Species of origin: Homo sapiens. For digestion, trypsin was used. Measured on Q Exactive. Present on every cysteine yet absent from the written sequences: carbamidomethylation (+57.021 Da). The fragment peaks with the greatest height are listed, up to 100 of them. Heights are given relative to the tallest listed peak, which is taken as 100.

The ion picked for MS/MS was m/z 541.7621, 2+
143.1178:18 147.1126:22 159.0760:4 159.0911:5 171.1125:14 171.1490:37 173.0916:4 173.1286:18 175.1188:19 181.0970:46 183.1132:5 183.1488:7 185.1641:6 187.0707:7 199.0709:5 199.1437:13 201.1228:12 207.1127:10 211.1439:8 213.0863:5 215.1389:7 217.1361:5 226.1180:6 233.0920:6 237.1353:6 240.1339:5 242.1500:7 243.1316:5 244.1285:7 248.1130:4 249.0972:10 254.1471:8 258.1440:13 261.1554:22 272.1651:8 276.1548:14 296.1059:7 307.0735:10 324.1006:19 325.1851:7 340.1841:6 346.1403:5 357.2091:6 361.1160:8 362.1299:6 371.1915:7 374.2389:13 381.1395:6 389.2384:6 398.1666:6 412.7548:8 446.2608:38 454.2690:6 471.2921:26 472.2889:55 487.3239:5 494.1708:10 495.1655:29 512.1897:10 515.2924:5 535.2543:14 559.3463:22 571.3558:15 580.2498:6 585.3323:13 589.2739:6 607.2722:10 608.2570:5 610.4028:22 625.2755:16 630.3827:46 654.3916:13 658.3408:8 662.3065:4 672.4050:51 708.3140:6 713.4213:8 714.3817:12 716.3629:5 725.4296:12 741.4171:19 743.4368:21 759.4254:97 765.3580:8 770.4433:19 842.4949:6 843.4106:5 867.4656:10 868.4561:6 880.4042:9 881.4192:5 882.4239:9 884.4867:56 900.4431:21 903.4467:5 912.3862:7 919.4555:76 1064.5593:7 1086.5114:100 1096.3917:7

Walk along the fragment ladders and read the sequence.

Precursor: m/z 541.7621; charge: 2+; neutral mass: 1081.510 Da.

Here is the y series, read from the C-terminus and starting from water plus a proton (19.018):
y1 147.1126: +128.0948 = K
y2 276.1548: +129.0422 = E
y3 389.2384: +113.0836 = L/I
y4 446.2608: +57.0224 = G
y5 559.3463: +113.0855 = L/I
y6 630.3827: +71.0364 = A
y7 759.4254: +129.0427 = E
y8 919.4555: +160.0301 = C(+57.02)
Delta mass, final y ion to intact peptide (MH+): 163.06 = Y

Matched to YCEALGLEK, 1081.511 Da calc. The ladders do not distinguish L from I.

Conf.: very high
Fragment ions: 147.1126 y1; 242.1500 int. ALG; 258.1440 y2-18; 276.1548 y2; 296.1059 a2; 324.1006 b2; 361.1160 int. CEA; 371.1915 int. EALG; 389.2384 y3; 446.2608 y4; 559.3463 y5; 630.3827 y6; 741.4171 y7-18; 759.4254 y7; 919.4555 y8